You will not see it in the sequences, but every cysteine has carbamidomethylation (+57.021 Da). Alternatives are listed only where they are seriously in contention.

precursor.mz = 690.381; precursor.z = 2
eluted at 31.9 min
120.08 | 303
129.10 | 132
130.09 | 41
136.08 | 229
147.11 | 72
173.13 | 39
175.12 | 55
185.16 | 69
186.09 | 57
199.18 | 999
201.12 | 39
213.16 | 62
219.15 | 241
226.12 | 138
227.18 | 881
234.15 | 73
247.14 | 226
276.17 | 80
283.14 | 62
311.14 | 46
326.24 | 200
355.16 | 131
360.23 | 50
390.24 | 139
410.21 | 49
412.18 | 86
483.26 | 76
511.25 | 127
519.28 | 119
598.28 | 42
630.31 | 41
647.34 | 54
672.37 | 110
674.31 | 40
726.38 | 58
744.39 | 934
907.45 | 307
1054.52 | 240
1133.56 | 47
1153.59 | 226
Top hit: IIVFYPQEGVSK
Conf.: 90%
Runners-up: ILVFYPQEGVSK 5%
Mass alone cannot separate the I and L versions.
Modified residues: none; Share of listed intensity explained: 92%; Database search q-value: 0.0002; Order not fixed by the main ion series: G9-V10
Assigned peaks (first sequence): 147.11: y1, 234.15: y2, 390.24: y4, 519.28: y5, 647.34: y6, 744.39: y7, 907.45: y8, 1054.52: y9, 1153.59: y10, 227.18: b2, 326.24: b3, 129.10: y1-H2O, 130.09: y1-NH3, 630.31: y6-NH3, 726.38: y7-H2O, 199.18: a2, 185.16: int IV-CO, 213.16: int IV, 219.15: int VF-CO, 226.12: int PQ, 247.14: int VF, 283.14: int FY-CO, 311.14: int FY, 355.16: int PQE, 360.23: int IVF, 410.21: int VFY, 412.18: int PQEG, 511.25: int PQEGV, 598.28: int PQEGVS, 120.08: Imm-F, 136.08: Imm-Y

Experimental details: Enzyme: trypsin. Fragmentation: HCD; instrument: Q Exactive HF.